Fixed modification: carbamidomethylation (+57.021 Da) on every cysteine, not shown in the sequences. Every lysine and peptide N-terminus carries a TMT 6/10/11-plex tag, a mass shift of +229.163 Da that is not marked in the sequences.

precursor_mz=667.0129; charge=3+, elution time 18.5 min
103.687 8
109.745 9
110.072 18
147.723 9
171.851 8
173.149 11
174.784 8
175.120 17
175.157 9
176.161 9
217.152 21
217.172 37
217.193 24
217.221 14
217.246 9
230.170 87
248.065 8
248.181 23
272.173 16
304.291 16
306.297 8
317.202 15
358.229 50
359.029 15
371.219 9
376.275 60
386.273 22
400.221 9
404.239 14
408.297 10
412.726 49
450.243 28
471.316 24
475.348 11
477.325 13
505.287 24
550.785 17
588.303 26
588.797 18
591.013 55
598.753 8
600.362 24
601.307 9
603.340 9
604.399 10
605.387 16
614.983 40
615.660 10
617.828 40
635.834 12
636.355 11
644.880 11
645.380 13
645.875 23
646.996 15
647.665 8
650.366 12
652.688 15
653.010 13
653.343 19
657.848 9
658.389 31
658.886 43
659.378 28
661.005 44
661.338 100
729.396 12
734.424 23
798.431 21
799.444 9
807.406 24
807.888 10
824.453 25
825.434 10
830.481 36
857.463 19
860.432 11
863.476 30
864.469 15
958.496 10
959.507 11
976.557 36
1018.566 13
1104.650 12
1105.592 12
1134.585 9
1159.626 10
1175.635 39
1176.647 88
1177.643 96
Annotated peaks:
175.120: y1+ +R
272.173: y2+ +P
798.431: y7+
450.243: y8++ +T
588.303: y10++ +FE
386.273: b1+ +R
824.453: b5+
412.726: b5++
550.785: b7++ +FE
601.307: b8++ +T
661.005: prec-H2O+++
661.338: prec-NH3+++
230.170: whole tag
Rank 1: RPPEDFETPSGERPR
ID confidence: probable
Modifications: only the fixed ones
Elemental formula: C83[13C]4H136N25[15N]O28
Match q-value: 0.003
From protein: General transcription factor 3C polypeptide 2 (Gtf3c2, A0A8I6A405)
Location: 170-184
Protein's organism: Rattus norvegicus
Order not fixed by the main ion series: P2-D5, F6-E7, P9-R13
Probable second peptide in the scan: QIEEQTK (2+, m/z 667.39): y1+ 376.275, b2+ 471.316, y2+ 477.325, b3+ 600.362, y3+ 605.387, y4+ 734.424, b5+ 857.463, y5+ 863.476, y6+ 976.557

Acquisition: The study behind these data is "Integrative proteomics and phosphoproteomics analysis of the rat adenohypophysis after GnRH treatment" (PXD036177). Sample source (organism): Rattus norvegicus. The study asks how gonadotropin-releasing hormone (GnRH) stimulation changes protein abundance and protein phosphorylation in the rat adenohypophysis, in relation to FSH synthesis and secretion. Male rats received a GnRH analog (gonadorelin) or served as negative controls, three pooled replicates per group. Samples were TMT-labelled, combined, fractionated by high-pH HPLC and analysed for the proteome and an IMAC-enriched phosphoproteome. Sample details: material: adenohypophysis; multiplexed conditions: negative control and GnRH (gonadorelin) treated. The protease used was trypsin. Which instrument and fragmentation? Q Exactive HF and HCD.